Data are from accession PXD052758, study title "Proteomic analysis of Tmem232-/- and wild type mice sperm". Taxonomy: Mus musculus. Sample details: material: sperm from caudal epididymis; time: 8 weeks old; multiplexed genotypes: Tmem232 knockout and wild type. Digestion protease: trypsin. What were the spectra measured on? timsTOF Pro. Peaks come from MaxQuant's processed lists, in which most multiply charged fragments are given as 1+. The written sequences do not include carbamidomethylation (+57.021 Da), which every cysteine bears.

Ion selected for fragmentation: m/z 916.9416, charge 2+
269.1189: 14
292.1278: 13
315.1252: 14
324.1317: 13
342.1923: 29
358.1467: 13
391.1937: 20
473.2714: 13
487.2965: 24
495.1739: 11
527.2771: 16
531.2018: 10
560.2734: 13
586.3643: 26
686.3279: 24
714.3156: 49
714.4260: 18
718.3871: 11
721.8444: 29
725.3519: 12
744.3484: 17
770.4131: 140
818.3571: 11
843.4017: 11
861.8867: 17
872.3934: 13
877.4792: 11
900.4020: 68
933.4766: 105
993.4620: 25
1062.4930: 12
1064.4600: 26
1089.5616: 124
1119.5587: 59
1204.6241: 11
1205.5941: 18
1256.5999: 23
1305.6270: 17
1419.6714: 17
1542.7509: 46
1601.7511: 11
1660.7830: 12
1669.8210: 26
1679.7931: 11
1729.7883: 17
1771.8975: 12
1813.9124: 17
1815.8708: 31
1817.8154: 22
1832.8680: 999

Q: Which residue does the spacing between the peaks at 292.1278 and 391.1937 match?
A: A residue mass of 99.0684, that of valine (V), matches the observed gap of 99.0659.

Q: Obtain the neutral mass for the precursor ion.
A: Evaluating 2 × (m/z − 1.00728) gives 1831.869 Da.

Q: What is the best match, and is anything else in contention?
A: YQVADHWYPADLQAR
Probability correct: 99%

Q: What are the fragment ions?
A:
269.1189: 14 [?]
292.1278: 13 [b2]
315.1252: 14 [?]
324.1317: 13 [internal-ADH]
342.1923: 29 [?]
358.1467: 13 [?]
391.1937: 20 [b3]
473.2714: 13 [?]
487.2965: 24 [y4]
495.1739: 11 [?]
527.2771: 16 [?]
531.2018: 10 [?]
560.2734: 13 [y9^2]
586.3643: 26 [?]
686.3279: 24 [y11^2]
714.3156: 49 [b6]
714.4260: 18 [?]
718.3871: 11 [?]
721.8444: 29 [y12^2]
725.3519: 12 [?]
744.3484: 17 [?]
770.4131: 140 [y7]
818.3571: 11 [?]
843.4017: 11 [?]
861.8867: 17 [?]
872.3934: 13 [?]
877.4792: 11 [?]
900.4020: 68 [b7]
933.4766: 105 [y8]
993.4620: 25 [?]
1062.4930: 12 [?]
1064.4600: 26 [?]
1089.5616: 124 [?]
1119.5587: 59 [y9]
1204.6241: 11 [?]
1205.5941: 18 [?]
1256.5999: 23 [y10]
1305.6270: 17 [?]
1419.6714: 17 [?]
1542.7509: 46 [?]
1601.7511: 11 [?]
1660.7830: 12 [?]
1669.8210: 26 [y14]
1679.7931: 11 [?]
1729.7883: 17 [?]
1771.8975: 12 [?]
1813.9124: 17 [?]
1815.8708: 31 [?]
1817.8154: 22 [?]
1832.8680: 999 [precursor]